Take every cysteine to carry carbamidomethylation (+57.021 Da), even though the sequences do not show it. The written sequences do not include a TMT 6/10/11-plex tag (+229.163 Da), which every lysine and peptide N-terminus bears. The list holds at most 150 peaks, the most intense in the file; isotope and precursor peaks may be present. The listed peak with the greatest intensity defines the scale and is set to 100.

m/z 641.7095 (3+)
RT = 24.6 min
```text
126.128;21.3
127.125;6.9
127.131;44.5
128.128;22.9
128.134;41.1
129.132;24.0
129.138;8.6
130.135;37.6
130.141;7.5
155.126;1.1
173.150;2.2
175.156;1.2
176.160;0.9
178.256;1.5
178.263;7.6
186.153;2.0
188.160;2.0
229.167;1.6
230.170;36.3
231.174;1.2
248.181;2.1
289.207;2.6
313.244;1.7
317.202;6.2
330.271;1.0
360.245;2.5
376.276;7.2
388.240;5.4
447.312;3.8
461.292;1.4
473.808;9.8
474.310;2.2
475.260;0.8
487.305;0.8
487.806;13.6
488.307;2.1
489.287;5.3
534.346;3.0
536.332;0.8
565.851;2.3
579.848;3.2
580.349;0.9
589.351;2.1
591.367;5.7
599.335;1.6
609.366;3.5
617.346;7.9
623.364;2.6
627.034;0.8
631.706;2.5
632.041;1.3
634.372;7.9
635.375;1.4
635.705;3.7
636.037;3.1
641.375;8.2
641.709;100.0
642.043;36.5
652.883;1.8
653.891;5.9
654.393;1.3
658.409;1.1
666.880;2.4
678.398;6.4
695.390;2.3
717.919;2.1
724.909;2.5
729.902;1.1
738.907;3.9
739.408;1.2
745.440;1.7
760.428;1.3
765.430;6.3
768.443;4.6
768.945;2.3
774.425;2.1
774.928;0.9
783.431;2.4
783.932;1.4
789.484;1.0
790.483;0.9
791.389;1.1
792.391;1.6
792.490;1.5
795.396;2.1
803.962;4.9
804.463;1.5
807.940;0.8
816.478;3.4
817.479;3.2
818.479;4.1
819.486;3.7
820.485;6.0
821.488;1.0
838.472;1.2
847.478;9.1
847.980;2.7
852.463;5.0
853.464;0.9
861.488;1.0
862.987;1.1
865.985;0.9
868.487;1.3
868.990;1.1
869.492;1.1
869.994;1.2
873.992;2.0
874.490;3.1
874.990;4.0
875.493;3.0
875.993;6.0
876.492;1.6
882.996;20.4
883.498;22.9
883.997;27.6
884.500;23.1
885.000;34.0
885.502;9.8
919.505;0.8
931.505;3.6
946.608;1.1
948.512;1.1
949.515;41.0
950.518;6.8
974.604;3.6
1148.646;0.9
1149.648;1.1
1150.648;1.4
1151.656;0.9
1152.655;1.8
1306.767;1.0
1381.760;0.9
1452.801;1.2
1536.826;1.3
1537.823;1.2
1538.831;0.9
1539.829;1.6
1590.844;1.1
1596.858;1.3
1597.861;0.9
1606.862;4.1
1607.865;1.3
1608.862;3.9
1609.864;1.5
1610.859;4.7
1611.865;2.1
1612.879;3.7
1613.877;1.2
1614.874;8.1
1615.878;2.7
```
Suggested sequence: SATQKPSSSGSAK, 99%
Modified residues: only the fixed ones
Formula: C73[13C]12H146N19[15N]3O27
Monoisotopic mass: 1922.1041 Da
Error: +1.3 ppm
Intensity explained: 64%
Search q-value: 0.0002
Observed mass: 1922.107 Da
Order not fixed by the main ion series: none
Fragment assignments:
376.276: y1
447.312: y2
534.346: y3
591.367: y4
678.398: y5
765.430: y6
852.463: y7
949.515: y8
475.260: y8^2
1306.767: y9
653.891: y9^2
717.919: y10^2
768.443: y11^2
803.962: y12^2
317.202: b1
388.240: b2
489.287: b3
617.346: b4
974.604: b5
487.806: b5^2
536.332: b6^2
579.848: b7^2
623.364: b8^2
666.880: b9^2
695.390: b10^2
738.907: b11^2
774.425: b12^2
931.505: y8-18
599.335: b4-18
729.902: b11-18^2
289.207: a1
360.245: a2
461.292: a3
589.351: a4
946.608: a5
635.705: precursor-18^3
641.709: precursor^3
658.409: int(ATQK)
230.170: tag ion
126.128: tag reporter
127.125: tag reporter
127.131: tag reporter
128.128: tag reporter
128.134: tag reporter
129.132: tag reporter
129.138: tag reporter
130.135: tag reporter
130.141: tag reporter
231.174: tag ion+i
488.307: b5^2+i
580.349: b7^2+i
636.037: precursor-18^3+i
642.043: precursor^3+i
654.393: y9^2+i
739.408: b11^2+i
768.945: y11^2+i
774.928: b12^2+i
804.463: y12^2+i
853.464: y7+i
950.518: y8+i

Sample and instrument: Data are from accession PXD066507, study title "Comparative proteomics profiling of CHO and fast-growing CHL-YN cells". The material is from Cricetulus griseus. Sample conditions: tmt channels: CHO-K1-IgG cells, CHL-YN-IgG cells, lung tissue (triplicates); fraction: 12. Digestion was done with trypsin. Setup: Orbitrap Fusion Lumos, HCD.